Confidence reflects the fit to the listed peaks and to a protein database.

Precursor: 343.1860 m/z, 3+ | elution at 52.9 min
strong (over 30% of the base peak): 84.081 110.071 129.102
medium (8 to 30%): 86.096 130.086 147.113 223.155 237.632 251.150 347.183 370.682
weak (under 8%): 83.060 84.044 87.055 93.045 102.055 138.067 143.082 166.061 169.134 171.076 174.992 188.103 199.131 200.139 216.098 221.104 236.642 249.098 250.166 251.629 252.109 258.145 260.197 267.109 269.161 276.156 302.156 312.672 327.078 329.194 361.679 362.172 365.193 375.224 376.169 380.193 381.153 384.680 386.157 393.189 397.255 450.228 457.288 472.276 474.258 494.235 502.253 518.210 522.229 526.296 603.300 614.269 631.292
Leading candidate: HLNHEHLK
Probability: 0.99
Could also be: none found
Modified residues: none | Elemental formula: C45H70N16O12 | Theoretical neutral mass: 1026.5359 Da | Mass error: +0.3 ppm | Intensity explained: 78% | Cleavages seen: 6 of 7 | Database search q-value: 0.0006 | Protein: GlutamylGlutaminyl-tRNA synthetase (gltX2, O25360) | Position in protein: 299-306
Labelled peaks: Imm-E-18 (84.04), Imm-K-17 (84.08), Imm-L/I (86.10), Imm-N (87.06), Imm-E (102.06), Imm-H (110.07), y1-18 (129.10), y1-17 (130.09), y1 (147.11), y3(2+) (199.13), a2 (223.16), internal HE-18 (249.10), b2 (251.15), b4(2+) (251.63), internal NH (252.11), y2 (260.20), internal HE (267.11), b3-18 (347.18), b3 (365.19), b6-17(2+) (376.17), internal EHL (380.19), internal NHE (381.15), b6(2+) (384.68), y3 (397.26), a4 (474.26), internal LNHE (494.24), b4 (502.25), internal NHEH (518.21), y4 (526.30), a5 (603.30), b5-17 (614.27), b5 (631.29)

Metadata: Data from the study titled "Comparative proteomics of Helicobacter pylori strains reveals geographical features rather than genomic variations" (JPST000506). Peptides were produced with trypsin as the protease.